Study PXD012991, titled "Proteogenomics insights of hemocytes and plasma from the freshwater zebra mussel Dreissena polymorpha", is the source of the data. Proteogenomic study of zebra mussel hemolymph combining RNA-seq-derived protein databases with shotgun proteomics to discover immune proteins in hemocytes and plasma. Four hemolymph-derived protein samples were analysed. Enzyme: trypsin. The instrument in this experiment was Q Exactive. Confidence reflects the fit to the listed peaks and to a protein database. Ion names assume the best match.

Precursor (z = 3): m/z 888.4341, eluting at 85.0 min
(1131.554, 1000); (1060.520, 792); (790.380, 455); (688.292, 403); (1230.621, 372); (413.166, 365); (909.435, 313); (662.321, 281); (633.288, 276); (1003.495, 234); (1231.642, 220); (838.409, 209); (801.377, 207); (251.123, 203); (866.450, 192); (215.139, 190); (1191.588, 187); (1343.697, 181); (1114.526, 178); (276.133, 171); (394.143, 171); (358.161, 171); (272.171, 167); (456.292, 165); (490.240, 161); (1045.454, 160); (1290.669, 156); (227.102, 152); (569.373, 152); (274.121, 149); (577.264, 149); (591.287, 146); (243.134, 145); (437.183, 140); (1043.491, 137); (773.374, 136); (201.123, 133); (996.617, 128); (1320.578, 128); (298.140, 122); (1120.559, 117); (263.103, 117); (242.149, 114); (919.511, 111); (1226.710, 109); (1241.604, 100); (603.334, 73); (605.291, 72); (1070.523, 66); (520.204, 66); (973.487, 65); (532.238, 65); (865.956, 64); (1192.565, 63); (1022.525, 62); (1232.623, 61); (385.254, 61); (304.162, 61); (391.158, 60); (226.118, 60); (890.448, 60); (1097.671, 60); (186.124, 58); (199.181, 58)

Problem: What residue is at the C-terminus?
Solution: R, arginine.

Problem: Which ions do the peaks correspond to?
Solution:
  215.139 a2
  227.102 int. PE
  242.149 int. QL
  243.134 b2
  263.103 int. DF
  276.133 int. FQ
  298.140 int. PEA
  304.162 y2
  358.161 b3
  391.158 int. DFQ
  413.166 int. PEAD
  490.240 y3
  591.287 y4
  605.291 a6
  633.288 b6
  662.321 y5
  688.292 int. PEADFQ
  790.380 y6
  1003.495 y8
  1043.491 y9-NH3
  1045.454 b10
  1060.520 y9
  1114.526 y10-NH3
  1131.554 y10
  1230.621 y11
  1320.578 b12
  1343.697 y12

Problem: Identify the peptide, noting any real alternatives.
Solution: LEDAGFPEADFQLVAGNVQATWER
How sure: firm, 99%
Close rivals: -

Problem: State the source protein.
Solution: Translocon-associated protein subunit beta (DPMN_114027, A0A9D4KIL4), residues 64 to 87.

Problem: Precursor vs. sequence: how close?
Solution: Error +5.3 ppm vs. calculated m/z 888.4294.

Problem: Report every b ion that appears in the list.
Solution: b2, b3, b6, b10 and b12.

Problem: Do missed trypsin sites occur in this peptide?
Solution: Count: 0.